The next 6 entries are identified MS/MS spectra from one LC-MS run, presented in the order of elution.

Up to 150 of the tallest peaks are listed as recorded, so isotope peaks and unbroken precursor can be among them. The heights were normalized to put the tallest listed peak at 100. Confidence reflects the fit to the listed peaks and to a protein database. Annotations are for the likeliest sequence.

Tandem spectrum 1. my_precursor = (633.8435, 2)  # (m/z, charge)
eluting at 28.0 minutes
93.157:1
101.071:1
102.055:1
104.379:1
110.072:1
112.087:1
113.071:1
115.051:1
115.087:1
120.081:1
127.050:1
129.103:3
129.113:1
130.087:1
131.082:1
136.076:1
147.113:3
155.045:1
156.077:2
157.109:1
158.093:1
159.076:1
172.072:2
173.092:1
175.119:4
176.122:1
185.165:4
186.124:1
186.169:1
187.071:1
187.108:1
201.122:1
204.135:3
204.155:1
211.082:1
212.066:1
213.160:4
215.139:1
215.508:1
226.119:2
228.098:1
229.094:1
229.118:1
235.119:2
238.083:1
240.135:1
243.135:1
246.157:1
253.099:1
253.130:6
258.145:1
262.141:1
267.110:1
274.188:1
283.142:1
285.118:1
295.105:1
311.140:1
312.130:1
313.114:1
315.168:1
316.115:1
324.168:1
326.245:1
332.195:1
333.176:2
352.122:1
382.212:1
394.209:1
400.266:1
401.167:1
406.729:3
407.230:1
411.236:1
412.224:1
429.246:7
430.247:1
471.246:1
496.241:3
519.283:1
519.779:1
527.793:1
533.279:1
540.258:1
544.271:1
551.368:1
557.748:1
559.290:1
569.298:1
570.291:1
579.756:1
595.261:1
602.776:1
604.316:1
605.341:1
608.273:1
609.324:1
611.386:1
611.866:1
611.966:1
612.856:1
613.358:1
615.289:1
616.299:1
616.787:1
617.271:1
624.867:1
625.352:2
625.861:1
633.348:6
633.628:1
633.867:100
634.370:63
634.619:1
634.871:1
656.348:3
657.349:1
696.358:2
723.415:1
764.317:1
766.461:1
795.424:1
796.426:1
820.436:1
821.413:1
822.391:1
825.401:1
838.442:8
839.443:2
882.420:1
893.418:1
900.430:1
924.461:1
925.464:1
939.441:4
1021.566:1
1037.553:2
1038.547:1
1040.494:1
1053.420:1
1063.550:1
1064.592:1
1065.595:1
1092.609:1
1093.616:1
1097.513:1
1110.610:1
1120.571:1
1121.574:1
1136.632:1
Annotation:
147.113 → y1 +K
204.135 → y2 +G
332.195 → y3 +Q
429.246 → y4 +P
544.271 → y5 +D
551.368 → b5
723.415 → b7 +GD
838.442 → b8 +D
1063.550 → b10 +PQ
1120.571 → b11 +G
129.103 → y1-18
130.087 → y1-17
186.124 → y2-18
187.108 → y2-17
315.168 → y3-17
411.236 → y4-18
412.224 → y4-17
820.436 → b8-18
821.413 → b8-17
129.113 → a1
283.142 → int. PQG
101.071 → immonium Q
112.087 → immonium R-17
430.247 → y4 isotope
839.443 → b8 isotope
1121.574 → b11 isotope
Ranked matches:
1. RPLLAGDDPQGK - highly likely, 90%
Modified residues: none
Mass error: -0.3 ppm
Explained intensity: 12%
Bonds covered: 6 of 11
Stretches of unproven order: R1-A5, G6-D7
Further peaks fit a co-eluting peptide: GNGTGGESIYGEK [z=2] - b2 172.072, b3 229.094, y3 333.176, y4 496.241, y5 609.324, y6 696.358, y7 825.401, y8 882.420, y9 939.441, y10 1040.494, y11 1097.513

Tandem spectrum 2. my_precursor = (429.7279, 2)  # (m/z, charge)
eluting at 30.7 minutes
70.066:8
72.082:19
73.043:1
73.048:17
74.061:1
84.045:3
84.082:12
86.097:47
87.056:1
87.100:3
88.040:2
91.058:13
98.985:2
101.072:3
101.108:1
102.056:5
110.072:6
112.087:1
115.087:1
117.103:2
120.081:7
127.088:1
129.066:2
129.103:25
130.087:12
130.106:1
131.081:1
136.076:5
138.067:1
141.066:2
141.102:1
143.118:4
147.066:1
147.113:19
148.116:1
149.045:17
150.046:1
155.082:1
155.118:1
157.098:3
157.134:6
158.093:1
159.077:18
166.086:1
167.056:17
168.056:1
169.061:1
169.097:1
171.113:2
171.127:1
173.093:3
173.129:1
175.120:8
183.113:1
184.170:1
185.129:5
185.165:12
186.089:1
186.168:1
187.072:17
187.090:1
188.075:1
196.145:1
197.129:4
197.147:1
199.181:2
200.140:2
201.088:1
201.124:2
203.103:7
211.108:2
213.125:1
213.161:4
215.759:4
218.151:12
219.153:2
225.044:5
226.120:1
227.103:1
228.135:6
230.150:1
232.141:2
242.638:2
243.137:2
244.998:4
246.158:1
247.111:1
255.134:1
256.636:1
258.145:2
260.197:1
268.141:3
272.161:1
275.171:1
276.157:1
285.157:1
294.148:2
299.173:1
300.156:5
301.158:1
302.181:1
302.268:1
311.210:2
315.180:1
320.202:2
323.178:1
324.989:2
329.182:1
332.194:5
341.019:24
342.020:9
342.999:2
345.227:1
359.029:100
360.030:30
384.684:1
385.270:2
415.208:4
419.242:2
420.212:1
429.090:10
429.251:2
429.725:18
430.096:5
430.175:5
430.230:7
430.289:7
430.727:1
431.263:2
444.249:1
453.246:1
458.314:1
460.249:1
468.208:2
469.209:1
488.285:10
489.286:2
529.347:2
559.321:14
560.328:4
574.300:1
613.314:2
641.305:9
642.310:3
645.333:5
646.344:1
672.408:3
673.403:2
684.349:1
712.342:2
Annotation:
147.113 → y1 +K
218.151 → y2 +A
444.249 → y4 +PE
268.141 → b2 +[-17.0265]-QR
415.208 → b3 +F
256.636 → b4^2 +P
641.305 → b5 +E
712.342 → b6 +A
129.103 → y1-18
130.087 → y1-17
200.140 → y2-18
201.124 → y2-17
329.182 → y3-18
84.045 → a1
613.314 → a5
684.349 → a6
429.725 → precursor^2
70.066 → immonium P
84.082 → immonium K-17
101.072 → immonium Q
101.108 → immonium K
102.056 → immonium E
112.087 → immonium R-17
120.081 → immonium F
130.106 → y1-18 isotope
148.116 → y1 isotope
219.153 → y2 isotope
430.230 → precursor^2 isotope
642.310 → b5 isotope
Ranked matches:
1. [-17.0265]-QRFPEAK - highly likely, 85%
Modified residues: cyclisation to pyroglutamate on the N-terminus
Mass error: +2.0 ppm
Explained intensity: 22%
Bonds covered: 5 of 6
Stretches of unproven order: Q1-R2

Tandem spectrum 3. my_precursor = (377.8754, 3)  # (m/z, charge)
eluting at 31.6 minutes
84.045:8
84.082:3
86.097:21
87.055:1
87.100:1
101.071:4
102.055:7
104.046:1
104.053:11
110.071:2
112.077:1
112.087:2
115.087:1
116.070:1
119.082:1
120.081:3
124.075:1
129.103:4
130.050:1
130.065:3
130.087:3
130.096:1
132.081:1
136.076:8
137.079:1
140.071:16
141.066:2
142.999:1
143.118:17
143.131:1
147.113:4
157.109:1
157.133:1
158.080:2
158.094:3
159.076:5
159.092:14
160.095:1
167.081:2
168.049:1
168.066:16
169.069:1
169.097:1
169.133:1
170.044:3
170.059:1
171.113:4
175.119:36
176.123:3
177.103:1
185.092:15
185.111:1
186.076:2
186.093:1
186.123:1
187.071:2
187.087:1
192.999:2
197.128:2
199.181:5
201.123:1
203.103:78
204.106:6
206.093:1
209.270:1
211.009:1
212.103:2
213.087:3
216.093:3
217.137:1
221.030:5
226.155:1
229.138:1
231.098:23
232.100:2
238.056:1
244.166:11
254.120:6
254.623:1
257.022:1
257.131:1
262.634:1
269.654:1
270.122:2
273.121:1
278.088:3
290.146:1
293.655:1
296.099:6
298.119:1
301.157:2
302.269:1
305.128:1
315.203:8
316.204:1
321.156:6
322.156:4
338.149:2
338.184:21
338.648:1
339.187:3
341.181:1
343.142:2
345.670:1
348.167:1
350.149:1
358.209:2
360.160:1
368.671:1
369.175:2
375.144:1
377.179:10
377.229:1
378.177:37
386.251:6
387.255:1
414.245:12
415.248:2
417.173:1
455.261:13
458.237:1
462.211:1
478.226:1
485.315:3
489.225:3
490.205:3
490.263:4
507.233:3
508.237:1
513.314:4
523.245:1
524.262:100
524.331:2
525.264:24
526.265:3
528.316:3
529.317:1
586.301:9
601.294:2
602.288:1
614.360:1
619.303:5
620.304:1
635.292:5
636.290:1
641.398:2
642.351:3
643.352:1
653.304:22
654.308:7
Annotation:
175.119 → y1 +R
290.146 → y2 +D
490.263 → y4 +LS
619.303 → y5 +E
301.157 → b3 +RGS
414.245 → b4 +I
513.314 → b5 +V
642.351 → b6 +E
157.109 → y1-18
158.094 → y1-17
273.121 → y2-17
601.294 → y5-18
602.288 → y5-17
386.251 → a4
485.315 → a5
614.360 → a6
84.045 → immonium E-18
86.097 → immonium L/I
102.055 → immonium E
112.087 → immonium R-17
87.100 → immonium L/I isotope
176.123 → y1 isotope
387.255 → a4 isotope
415.248 → b4 isotope
620.304 → y5 isotope
643.352 → b6 isotope
Ranked matches:
1. RGSIVELSDR - highly likely, 90%
Modified residues: none
Mass error: -0.0 ppm
Explained intensity: 17%
Bonds covered: 6 of 9
Stretches of unproven order: R1-S3, L7-S8

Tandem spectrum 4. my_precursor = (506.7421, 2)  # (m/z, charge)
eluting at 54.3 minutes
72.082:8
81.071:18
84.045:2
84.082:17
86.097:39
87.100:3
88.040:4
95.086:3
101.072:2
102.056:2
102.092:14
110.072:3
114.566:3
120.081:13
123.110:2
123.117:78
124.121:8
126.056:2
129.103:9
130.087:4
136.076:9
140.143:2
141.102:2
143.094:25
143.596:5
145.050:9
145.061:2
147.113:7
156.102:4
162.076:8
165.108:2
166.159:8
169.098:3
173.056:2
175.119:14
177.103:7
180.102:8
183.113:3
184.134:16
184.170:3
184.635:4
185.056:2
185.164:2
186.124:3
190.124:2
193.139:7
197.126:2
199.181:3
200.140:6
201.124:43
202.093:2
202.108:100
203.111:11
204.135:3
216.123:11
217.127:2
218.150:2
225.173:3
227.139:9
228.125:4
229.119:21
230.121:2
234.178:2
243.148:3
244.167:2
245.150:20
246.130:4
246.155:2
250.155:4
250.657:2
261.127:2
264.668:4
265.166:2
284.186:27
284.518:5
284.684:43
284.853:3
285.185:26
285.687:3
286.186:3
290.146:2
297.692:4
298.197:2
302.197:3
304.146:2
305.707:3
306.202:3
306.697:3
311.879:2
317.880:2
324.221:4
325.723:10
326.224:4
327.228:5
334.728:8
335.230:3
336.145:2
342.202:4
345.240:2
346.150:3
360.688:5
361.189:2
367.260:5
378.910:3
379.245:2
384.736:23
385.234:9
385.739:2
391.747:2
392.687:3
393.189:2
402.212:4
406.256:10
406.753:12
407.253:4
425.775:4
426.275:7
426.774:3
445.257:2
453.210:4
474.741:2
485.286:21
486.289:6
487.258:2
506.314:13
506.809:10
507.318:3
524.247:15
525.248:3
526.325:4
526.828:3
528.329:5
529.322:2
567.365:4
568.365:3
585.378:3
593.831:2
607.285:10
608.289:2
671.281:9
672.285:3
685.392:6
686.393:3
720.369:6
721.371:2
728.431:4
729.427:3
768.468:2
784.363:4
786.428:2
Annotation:
175.119 → y1 +R
290.146 → y2 +D
453.210 → y3 +Y
524.247 → y4 +A
671.281 → y5 +M[+15.9949]
336.145 → y5^2
784.363 → y6 +L
392.687 → y6^2
229.119 → b2 +DL
342.202 → b3 +L
607.285 → y5-64
304.146 → y5-64^2
720.369 → y6-64
360.688 → y6-64^2
88.040 → a1
201.124 → a2
474.741 → precursor-64^2
86.097 → immonium L/I
136.076 → immonium Y
87.100 → immonium L/I isotope
230.121 → b2 isotope
361.189 → y6-64^2 isotope
393.189 → y6^2 isotope
525.248 → y4 isotope
608.289 → y5-64 isotope
672.285 → y5 isotope
721.371 → y6-64 isotope
Ranked matches:
1. DLLM[+15.9949]AYDR - almost certain, 99%
Modified residues: oxidation on M4
Mass error: +0.1 ppm
Explained intensity: 20%
Bonds covered: 6 of 7
Stretches of unproven order: D1-L2

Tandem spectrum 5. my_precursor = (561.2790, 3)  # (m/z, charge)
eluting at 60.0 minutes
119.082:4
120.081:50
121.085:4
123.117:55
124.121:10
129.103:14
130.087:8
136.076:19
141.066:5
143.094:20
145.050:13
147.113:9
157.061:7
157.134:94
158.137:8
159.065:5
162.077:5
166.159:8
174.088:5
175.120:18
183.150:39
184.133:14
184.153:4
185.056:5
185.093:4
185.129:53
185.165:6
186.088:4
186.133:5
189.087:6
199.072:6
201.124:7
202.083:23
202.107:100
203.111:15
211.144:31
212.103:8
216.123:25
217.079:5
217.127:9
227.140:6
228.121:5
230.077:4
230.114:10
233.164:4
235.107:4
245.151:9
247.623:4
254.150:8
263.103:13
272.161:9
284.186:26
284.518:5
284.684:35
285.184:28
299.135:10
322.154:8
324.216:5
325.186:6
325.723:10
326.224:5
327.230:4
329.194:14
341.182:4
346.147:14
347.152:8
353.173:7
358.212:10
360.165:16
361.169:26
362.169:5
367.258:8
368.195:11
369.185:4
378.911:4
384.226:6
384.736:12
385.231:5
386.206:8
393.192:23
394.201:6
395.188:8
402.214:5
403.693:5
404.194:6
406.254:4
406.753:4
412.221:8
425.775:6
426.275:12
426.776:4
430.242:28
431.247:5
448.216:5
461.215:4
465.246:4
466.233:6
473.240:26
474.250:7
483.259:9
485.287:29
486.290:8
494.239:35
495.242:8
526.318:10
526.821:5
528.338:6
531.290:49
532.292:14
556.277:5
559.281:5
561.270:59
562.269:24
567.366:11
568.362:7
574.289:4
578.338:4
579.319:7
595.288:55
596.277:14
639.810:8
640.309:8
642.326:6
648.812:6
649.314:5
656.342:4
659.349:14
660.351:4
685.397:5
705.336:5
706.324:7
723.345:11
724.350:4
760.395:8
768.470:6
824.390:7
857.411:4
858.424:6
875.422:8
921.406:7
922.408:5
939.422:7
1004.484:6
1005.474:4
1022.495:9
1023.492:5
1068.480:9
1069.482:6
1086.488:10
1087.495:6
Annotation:
175.120 → y1 +R
322.154 → y2 +M[+15.9949]
393.192 → y3 +A
494.239 → y4 +T
247.623 → y4^2
595.288 → y5 +T
723.345 → y6 +Q
824.390 → y7 +T
939.422 → y8 +D
1086.488 → y9 +F
648.812 → y11^2 +PL
185.129 → b2 +AL
272.161 → b3 +S
386.206 → b4 +N
483.259 → b5 +P
858.424 → b8 +LFD
329.194 → y3-64
430.242 → y4-64
531.290 → y5-64
659.349 → y6-64
705.336 → y6-18
706.324 → y6-17
353.173 → y6-18^2
760.395 → y7-64
403.693 → y7-18^2
404.194 → y7-17^2
875.422 → y8-64
921.406 → y8-18
461.215 → y8-18^2
1022.495 → y9-64
1068.480 → y9-18
639.810 → y11-18^2
640.309 → y11-17^2
254.150 → b3-18
368.195 → b4-18
465.246 → b5-18
466.233 → b5-17
578.338 → b6-18
579.319 → b6-17
157.134 → a2
299.135 → int. SNP
325.186 → int. NPL
358.212 → int. PLF
412.221 → int. LSNP
473.240 → int. PLFD
574.289 → int. PLFDT
120.081 → immonium F
121.085 → immonium F isotope
158.137 → a2 isotope
186.133 → b2 isotope
431.247 → y4-64 isotope
495.242 → y4 isotope
532.292 → y5-64 isotope
649.314 → y11^2 isotope
660.351 → y6-64 isotope
724.350 → y6 isotope
922.408 → y8-18 isotope
1023.492 → y9-64 isotope
1069.482 → y9-18 isotope
1087.495 → y9 isotope
Ranked matches:
1. ALSNPLFDTQTTAM[+15.9949]R - almost certain, 99%
Modified residues: oxidation on M14
Mass error: +0.6 ppm
Explained intensity: 43%
Bonds covered: 13 of 14
Stretches of unproven order: A1-L2

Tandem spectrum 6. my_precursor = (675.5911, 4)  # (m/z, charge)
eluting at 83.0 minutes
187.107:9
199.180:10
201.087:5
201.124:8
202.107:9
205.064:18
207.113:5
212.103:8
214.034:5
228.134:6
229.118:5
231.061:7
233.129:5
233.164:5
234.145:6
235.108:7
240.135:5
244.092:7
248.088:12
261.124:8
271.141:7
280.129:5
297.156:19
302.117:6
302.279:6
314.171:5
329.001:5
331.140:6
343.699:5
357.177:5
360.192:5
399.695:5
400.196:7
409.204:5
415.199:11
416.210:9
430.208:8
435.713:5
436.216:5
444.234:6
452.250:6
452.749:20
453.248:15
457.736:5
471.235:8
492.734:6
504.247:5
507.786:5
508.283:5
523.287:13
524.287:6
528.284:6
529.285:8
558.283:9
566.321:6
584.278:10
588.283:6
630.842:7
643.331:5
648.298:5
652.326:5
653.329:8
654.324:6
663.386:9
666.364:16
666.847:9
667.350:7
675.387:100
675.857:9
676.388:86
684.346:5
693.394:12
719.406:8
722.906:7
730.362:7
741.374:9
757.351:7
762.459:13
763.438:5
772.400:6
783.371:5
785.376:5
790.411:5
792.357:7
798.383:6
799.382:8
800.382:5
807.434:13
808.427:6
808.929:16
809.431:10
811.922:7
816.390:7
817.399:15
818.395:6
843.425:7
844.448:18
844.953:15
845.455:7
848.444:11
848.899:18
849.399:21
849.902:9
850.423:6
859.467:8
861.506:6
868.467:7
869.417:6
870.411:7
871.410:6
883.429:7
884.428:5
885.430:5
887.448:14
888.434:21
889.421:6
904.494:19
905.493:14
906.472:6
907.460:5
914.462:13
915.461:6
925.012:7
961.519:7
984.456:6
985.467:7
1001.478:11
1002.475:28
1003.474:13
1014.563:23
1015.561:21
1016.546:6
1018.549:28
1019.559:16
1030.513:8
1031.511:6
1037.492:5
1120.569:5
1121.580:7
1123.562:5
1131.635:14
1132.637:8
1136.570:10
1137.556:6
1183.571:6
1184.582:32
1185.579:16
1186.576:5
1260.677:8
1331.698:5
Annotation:
234.145 → y2 +SK
452.250 → y4 +AF
523.287 → y5 +A
693.394 → y7 +GL
807.434 → y8 +N
904.494 → y9 +P
452.749 → y9^2
741.374 → y14^2
415.199 → b4
528.284 → b5 +L
653.329 → b12^2
848.899 → b15^2 +FED
790.411 → y8-17
444.234 → y9-17^2
889.421 → b16-18^2
453.248 → y9^2 isotope
524.287 → y5 isotope
849.399 → b15^2 isotope
849.902 → b15^2 2nd isotope
905.493 → y9 isotope
Ranked matches:
1. LPGM[+15.9949]LSFKDNVSFEDVPNGLAAFSK - highly likely, 90%
Modified residues: oxidation on M4
Mass error: +1.5 ppm
Explained intensity: 15%
Bonds covered: 11 of 24
Stretches of unproven order: L1-M4, S6-V11, F13-D15, G19-L20, A22-F23, S24-K25

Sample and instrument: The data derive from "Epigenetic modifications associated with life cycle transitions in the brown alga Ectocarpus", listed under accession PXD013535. Species: Ectocarpus siliculosus. Recorded for this sample: strain: Ec32; material: histones from isolated nuclei; extract: acid-extracted histones, SDS-PAGE gel band, protease digest. Proteolysis was carried out with trypsin. MS instrument: Q Exactive HF-X | fragmentation: HCD.